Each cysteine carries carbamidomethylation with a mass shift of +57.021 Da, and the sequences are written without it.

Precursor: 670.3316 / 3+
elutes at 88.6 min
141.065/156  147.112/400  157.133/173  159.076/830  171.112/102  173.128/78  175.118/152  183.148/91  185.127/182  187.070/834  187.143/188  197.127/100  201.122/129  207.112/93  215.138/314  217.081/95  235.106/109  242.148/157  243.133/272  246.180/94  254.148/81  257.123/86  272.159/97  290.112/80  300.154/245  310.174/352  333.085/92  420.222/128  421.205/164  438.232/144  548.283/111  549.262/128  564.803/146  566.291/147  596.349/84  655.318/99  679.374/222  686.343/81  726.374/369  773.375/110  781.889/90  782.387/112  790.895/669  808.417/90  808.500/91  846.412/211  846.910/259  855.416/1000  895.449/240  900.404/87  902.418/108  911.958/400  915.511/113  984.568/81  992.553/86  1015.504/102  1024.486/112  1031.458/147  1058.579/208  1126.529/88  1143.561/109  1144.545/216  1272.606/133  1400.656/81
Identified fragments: 147.112: y1 +K, 310.174: y2 +Y, 438.232: y3 +Q, 566.291: y4 +Q, 679.374: y5 +L, 808.417: y6 +E, 895.449: y7 +S, 1024.486: y8 +E, 726.374: y12++, 790.895: y13++ +E, 855.416: y14++ +E, 911.958: y15++ +L, 187.070: b2 +DA, 300.154: b3 +L, 420.222: y3-H2O, 421.205: y3-NH3, 548.283: y4-H2O, 549.262: y4-NH3, 781.889: y13-H2O++, 782.387: y13-NH3++, 846.412: y14-H2O++, 846.910: y14-NH3++, 159.076: a2, 272.159: a3, 157.133: internal AL-CO, 185.127: internal AL, 187.143: internal LT-CO, 197.127: internal LT-H2O, 215.138: internal LT, 217.081: internal ES, 242.148: internal LQ, 243.133: internal LE, 257.123: internal QQ
Peptide matches:
1. DALEEGRLTESELQQYK, probability 99%
Modified residues: none
Formula: C85H137N23O33
Calculated monoisotopic mass: 2007.9749 Da
Precursor error: -1.0 ppm
Explained intensity: 72%
Precursor neutral mass: 2007.973 Da
Order taken from the database: D1-A2, G6-T9

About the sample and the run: Source organism: Sparus aurata. Experimental condition: material: skin mucus; treatment: hypoxia. Proteolysis was carried out with trypsin. Acquisition was done on Q Exactive.